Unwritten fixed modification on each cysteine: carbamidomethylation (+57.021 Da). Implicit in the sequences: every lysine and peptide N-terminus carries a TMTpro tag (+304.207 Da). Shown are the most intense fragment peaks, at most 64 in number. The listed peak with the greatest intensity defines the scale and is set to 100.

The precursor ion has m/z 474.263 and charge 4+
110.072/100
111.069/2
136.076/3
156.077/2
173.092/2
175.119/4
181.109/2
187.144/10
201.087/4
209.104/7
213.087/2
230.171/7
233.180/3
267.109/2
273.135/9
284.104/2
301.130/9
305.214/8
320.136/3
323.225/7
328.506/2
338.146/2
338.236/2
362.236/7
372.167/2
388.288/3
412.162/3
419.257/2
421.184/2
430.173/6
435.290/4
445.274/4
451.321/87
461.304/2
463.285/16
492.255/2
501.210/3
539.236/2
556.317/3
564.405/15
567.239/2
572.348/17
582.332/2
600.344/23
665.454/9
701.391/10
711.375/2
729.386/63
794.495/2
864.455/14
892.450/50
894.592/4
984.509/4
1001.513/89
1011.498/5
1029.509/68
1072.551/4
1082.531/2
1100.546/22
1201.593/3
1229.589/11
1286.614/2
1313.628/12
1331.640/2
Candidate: GTHEYHAETIK 99%
Mods: only the fixed ones | Elemental formula: C72[13C]14H134N18[15N]4O25 | Share of listed intensity explained: 89% | Protein match: Pyruvate kinase PKM (PKM, P14618) | Taxon: Homo sapiens | Measured neutral mass: 1893.023 Da | Specificity: one end was not made by the enzyme | Residues the ladder does not order: none
Peaks accounted for:
451.321,y1
564.405,y2
665.454,y3
794.495,y4
362.236,b1
463.285,b2
600.344,b3
729.386,b4
892.450,b5
1029.509,b6
1100.546,b7
1229.589,b8
445.274,b2-H2O
582.332,b3-H2O
711.375,b4-H2O
1011.498,b6-H2O
1082.531,b7-H2O
435.290,a2
572.348,a3
701.391,a4
864.455,a5
1001.513,a6
1072.551,a7
1201.593,a8
173.092,int AE-CO
181.109,int HA-CO
201.087,int AE
209.104,int HA
267.109,int HE
273.135,int YH-CO
301.130,int YH
320.136,int HAE-H2O
338.146,int HAE
372.167,int YHA
412.162,int HEY-H2O
430.173,int HEY
501.210,int EYHA
110.072,imm. H
136.076,imm. Y
305.214,whole tag

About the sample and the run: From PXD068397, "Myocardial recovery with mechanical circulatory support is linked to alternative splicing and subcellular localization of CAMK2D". The sample was taken from Homo sapiens. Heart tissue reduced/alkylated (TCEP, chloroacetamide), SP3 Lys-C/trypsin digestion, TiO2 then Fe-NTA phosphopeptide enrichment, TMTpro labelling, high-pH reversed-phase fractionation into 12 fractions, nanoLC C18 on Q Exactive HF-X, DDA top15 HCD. The protease used was trypsin. The measurements were made on Q Exactive HF-X. Processing: isotope clusters collapsed and converted to charge 1; other peaks left as measured.